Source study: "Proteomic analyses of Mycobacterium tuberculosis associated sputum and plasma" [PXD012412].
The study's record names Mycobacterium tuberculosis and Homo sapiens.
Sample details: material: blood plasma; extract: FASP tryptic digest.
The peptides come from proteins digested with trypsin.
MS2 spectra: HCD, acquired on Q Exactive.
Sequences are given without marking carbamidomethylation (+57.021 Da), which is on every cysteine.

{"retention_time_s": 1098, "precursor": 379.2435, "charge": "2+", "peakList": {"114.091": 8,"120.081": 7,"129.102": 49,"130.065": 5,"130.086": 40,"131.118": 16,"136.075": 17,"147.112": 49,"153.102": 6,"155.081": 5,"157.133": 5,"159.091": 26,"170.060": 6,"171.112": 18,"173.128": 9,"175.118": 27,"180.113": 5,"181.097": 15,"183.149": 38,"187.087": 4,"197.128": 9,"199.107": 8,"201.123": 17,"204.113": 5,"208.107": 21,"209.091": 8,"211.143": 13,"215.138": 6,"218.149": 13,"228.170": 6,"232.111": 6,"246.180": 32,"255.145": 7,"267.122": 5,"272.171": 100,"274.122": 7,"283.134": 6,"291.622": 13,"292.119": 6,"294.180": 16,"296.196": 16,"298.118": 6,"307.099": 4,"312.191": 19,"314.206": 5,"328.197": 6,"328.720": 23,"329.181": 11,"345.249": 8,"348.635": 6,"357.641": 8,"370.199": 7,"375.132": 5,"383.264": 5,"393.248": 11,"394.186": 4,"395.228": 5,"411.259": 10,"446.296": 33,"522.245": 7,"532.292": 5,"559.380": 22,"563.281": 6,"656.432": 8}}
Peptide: TPITVVK
Conf.: near certain
Modified residues: none
Chemical formula: C35H64N8O10
Precursor mass error: -2.8 ppm
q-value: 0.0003
Observed mass: 756.472 Da
Order taken from the database: none
Identified fragments: 147.112: y(1); 246.180: y(2); 345.249: y(3); 446.296: y(4); 559.380: y(5); 656.432: y(6); 328.720: y(6) 2+; 199.107: b(2); 312.191: b(3); 129.102: y(1)-H2O; 130.086: y(1)-NH3; 228.170: y(2)-H2O; 215.138: y(4)-NH3 2+; 181.097: b(2)-H2O; 294.180: b(3)-H2O; 395.228: b(4)-H2O; 171.112: a(2); 296.196: int(ITV-H2O); 314.206: int(ITV); 411.259: int(PITV)